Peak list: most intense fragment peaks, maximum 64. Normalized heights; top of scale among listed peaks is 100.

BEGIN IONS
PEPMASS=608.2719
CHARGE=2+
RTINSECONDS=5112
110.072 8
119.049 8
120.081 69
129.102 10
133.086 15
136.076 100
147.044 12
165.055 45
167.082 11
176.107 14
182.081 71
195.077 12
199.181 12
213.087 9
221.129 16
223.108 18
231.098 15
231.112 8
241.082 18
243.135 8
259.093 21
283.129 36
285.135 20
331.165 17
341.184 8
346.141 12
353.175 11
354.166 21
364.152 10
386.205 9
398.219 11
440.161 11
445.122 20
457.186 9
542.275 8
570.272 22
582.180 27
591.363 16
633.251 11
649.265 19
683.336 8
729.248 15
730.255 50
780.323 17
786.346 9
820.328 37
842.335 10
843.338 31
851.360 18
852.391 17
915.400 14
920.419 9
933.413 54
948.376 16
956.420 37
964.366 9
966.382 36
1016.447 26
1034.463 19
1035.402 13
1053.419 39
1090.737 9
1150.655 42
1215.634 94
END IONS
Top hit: FTDPGMGNLTY
Reliability: firm, 99%
Calculated mass: 1214.5278 Da
Mass error: +1.2 ppm
Cleavages seen: 5 of 10
Protein's organism: Homo sapiens
Precursor neutral mass: 1214.529 Da
Assigned peaks:
| m/z | ion |
|---|---|
| 120.08 | imm. F |
| 136.08 | imm. Y |
| 182.08 | y1+ |
| 221.13 | a2+ |
| 231.11 | b2-H2O+ |
| 283.13 | y2+ |
| 346.14 | b3-H2O+ |
| 364.15 | b3+ |
| 386.21 | internal GNLT |
| 457.19 | internal PGMGN |
| 570.27 | internal PGMGNL |
| 649.27 | b6+ |
| 820.33 | b8+ |
| 852.39 | y8+ |
| 915.40 | b9-H2O+ |
| 933.41 | b9+ |
| 1016.45 | b10-H2O+ |
| 1034.46 | b10+ |

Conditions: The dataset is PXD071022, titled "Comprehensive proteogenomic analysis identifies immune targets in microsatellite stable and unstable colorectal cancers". Taxon: Homo sapiens. Conditions of this sample: material: primary tumor tissue (colon); clinical group: colorectal signet ring cell carcinoma; extract: HLA class I peptides (W6/32 immunoprecipitation). The analysis was done without digesting the sample with a protease. The data come from Orbitrap Ascend.